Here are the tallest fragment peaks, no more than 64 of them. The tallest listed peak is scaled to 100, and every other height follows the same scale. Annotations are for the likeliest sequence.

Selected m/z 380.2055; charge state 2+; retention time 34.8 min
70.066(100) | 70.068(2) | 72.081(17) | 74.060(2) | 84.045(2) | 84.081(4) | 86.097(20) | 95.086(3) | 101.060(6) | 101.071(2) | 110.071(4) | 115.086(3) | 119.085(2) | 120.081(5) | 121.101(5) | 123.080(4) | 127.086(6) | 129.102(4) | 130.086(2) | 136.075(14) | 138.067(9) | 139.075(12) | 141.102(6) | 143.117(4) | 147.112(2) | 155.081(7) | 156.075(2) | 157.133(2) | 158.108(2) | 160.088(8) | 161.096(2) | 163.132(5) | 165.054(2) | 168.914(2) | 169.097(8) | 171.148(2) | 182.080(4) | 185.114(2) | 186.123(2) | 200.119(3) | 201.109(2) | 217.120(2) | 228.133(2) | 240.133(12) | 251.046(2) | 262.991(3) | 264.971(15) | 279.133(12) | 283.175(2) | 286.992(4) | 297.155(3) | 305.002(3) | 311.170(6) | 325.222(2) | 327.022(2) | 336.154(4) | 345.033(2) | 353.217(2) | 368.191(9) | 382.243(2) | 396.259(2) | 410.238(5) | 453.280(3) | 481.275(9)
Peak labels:
ion	m/z
y1 +Y	182.080
y2 +P	279.133
y3 +G	336.154
b2 +AP	169.097
b3 +A	240.133
b4 +A	311.170
b6 +IG	481.275
a2	141.102
a4	283.175
a6	453.280
int GP-CO	127.086
int GP	155.081
int PAAI	353.217
int PAAIG	410.238
imm(P)	70.066
imm(L/I)	86.097
imm(Y)	136.075
Leading candidate: APAAIGPY
Probability correct: 98%
Modified residues: none; Molecular formula: C36H54N8O10; Calculated monoisotopic mass: 758.3963 Da; Precursor mass error: +0.2 ppm; Intensity explained: 54%; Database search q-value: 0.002; Measured neutral mass: 758.396 Da; Termini: one end was not made by the enzyme

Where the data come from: Conditions of this sample: material: liver. The protease used was trypsin. The experiment used HCD for fragmentation.